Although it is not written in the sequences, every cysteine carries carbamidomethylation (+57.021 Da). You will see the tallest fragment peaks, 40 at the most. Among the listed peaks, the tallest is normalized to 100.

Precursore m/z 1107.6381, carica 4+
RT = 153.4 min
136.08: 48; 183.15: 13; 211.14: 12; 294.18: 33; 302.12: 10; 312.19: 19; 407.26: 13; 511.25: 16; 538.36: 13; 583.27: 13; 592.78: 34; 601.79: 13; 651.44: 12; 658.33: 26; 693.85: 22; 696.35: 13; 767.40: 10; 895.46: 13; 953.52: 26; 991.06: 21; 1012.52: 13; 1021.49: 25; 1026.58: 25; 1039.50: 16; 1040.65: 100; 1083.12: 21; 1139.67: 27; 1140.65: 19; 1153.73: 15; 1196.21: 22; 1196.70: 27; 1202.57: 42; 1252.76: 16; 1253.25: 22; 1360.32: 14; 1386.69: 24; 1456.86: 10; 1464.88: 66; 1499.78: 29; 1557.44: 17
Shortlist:
1) PLEQDIAQGSYIALPLTLLLLLAGYNHDKLIPLLLQLTSR (confidence 0.50)
2) LPEQDIAQGSYIALPLTLLLLLAGYNHDKLIPLLLQLTSR (confidence 0.25)
The order of two neighbouring residues is in doubt.
Precursor neutral mass: 4426.523 Da
Assigned peaks for the first candidate: 1040.65: y9, 1464.88: y26 2+, 136.08: Imm-Y, 1202.57: b11, 1499.78: b14, 1139.67: y20 2+, 1026.58: y18 2+, 1021.49: b10-H2O, 1386.69: b13, 1196.21: y21 2+, 991.06: y17 2+, 1083.12: y19 2+, 312.19: a3, 1039.50: b10, 1252.76: y22 2+, 1153.73: y10, 583.27: b5, 696.35: b6, 895.46: b8, 538.36: internal-PLTLL, 183.15: a2, 651.44: internal-PLTLLL, 211.14: b2, 767.40: b7

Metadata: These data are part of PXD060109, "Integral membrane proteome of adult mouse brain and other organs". In terms of species, the sample is from Mus musculus. The sample: genotype: wild type; material: intestine; extract: integral membrane fraction (carbonate-extracted); time: adult. The peptides result from digestion with trypsin.